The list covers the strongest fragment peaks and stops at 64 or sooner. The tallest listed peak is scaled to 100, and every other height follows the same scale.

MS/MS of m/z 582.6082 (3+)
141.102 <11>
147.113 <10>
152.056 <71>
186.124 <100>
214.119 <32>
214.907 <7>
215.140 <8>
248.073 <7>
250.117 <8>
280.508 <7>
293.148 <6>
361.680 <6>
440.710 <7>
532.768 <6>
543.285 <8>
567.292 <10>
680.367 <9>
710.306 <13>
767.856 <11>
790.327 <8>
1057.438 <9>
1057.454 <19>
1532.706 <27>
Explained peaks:
147.113  y1 +K
1057.454  y9
710.306  y12^2+ +TNF
1532.706  y13 +L
214.119  b2 +NV
186.124  a2
215.140  int. LT
Candidate peptides:
- NVLTNFHAMSMTHDK [90%]
Mods: none; Elemental formula: C74H116N22O23S2; Calculated monoisotopic mass: 1744.8025 Da; Mass error: +0.1 ppm; Organism: Caenorhabditis elegans; Measured neutral mass: 1744.803 Da; Order taken from the database: N1-V2, T4-F6, H7-D14

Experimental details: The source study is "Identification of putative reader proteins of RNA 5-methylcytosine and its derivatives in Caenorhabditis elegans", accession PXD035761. Biological source: Caenorhabditis elegans. Sample details: material: whole worm lysate, RNA bait pulldown; time: gravid adult; medium: NGM plates with E. coli HB101. Proteins were digested with trypsin. Instrument for these spectra: Q Exactive. The peak lists were processed by MaxQuant, which moves fragments of known charge to their 1+ m/z.